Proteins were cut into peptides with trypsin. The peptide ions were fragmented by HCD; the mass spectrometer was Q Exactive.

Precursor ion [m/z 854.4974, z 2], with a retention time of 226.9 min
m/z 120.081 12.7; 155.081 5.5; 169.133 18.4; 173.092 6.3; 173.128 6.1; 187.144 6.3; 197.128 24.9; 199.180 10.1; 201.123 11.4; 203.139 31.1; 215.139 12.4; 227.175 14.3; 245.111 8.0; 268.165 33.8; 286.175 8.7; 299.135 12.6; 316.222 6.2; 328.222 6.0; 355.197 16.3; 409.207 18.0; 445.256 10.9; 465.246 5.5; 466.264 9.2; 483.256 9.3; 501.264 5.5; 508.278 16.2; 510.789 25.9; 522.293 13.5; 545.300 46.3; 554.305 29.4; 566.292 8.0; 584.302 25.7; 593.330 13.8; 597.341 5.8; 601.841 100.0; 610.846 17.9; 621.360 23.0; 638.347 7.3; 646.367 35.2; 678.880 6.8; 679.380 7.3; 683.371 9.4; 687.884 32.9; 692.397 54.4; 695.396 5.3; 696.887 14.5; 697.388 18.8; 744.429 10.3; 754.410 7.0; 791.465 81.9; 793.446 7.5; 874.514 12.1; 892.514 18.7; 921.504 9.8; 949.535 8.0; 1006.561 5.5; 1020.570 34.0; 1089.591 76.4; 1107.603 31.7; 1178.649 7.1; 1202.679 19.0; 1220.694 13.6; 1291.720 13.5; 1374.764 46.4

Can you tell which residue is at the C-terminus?
A, that is, alanine.

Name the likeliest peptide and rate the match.
VPPDVLAVTGASLATLLA (highly likely)

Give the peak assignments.
155.081 internal AT-H2O, 169.133 a(2)+, 173.092 internal AT, 173.128 internal VT-CO, 187.144 internal TL-CO, 197.128 b(2)+, 199.180 internal LL-CO, 201.123 internal VT, 203.139 y(2)+, 215.139 internal TL, 227.175 internal LL, 268.165 internal LAT-H2O, 286.175 internal LAT, 316.222 y(3)+, 328.222 internal TLL, 409.207 b(4)+, 508.278 b(5)+, 522.293 internal PPDVL, 593.330 internal PPDVLA, 621.360 b(6)+, 692.397 b(7)+, 791.465 b(8)+, 892.514 b(9)+, 949.535 b(10)+, 1020.570 b(11)+, 1089.591 b(12)-H2O+, 1107.603 b(12)+, 1202.679 b(13)-H2O+, 1220.694 b(13)+, 1291.720 b(14)+, 1374.764 b(15)-H2O+

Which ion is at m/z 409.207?
Ion: b(4)+. m/z: 409.207. Corresponds to the first 4 residues (VPPD), charge 1+.